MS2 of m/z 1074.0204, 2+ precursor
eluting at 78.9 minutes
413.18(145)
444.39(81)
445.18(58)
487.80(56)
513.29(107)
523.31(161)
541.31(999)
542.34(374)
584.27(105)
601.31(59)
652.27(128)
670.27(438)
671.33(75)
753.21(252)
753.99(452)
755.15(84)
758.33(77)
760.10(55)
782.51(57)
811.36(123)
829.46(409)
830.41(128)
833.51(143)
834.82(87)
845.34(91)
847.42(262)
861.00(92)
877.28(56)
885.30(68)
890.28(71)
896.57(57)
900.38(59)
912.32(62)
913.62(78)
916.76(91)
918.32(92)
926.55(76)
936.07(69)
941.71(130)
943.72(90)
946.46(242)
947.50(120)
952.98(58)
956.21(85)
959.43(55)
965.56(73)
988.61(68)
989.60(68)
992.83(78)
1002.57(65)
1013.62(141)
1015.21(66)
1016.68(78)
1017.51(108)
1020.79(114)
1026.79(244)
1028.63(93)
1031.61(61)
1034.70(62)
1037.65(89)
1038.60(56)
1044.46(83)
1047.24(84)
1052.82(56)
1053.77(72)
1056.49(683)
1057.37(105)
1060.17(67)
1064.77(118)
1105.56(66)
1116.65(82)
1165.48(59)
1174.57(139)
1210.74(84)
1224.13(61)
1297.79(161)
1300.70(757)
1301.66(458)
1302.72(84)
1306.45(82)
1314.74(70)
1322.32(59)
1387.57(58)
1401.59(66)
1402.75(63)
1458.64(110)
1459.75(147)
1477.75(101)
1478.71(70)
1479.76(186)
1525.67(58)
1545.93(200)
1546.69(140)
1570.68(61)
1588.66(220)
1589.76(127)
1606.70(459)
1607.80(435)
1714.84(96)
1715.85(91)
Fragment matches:
444.39	y4
541.31	y5
670.27	y6
833.51	y7
946.46	y8
1116.65	y10
1300.70	y12
1458.64	y14
1545.93	y15
952.98	y20^2
847.42	b10
1031.61	b12
1314.74	b15
1477.75	b16
1606.70	b17
523.31	y5-18
652.27	y6-18
513.29	b6-18
584.27	b7-18
829.46	b10-18
926.55	b11-18
1459.75	b16-18
1588.66	b17-18
542.34	y5 M+1
830.41	b10-18 M+1
947.50	y8 M+1
1301.66	y12 M+1
1478.71	b16 M+1
1589.76	b17-18 M+1
1607.80	b17 M+1
Ranking: {"ELGCGAASGTPSGILYEPPAEK": 0.99}
Chemical formula: C93H147N23O33S
Monoisotopic mass: 2146.0252 Da
Bonds covered: 10 of 21
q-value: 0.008
Protein: CD5 antigen-like (CD5L, O43866)
Position in protein: 64-85
Taxon: Homo sapiens
Observed mass: 2146.026 Da
Order not fixed by the main ion series: E1-L2, G3-A7, G9-T10, P11-S12, G13-I14, P19-K22

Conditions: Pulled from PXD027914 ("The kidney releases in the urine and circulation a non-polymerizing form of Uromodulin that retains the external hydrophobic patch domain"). Sample species: Homo sapiens. Sample details: method: Orbitrap Fusion Lumos, trypsin digest, CID. Digestion was done with trypsin. Fragmentation used: CID. MS2 resolution: low (0.5 m/z tolerance).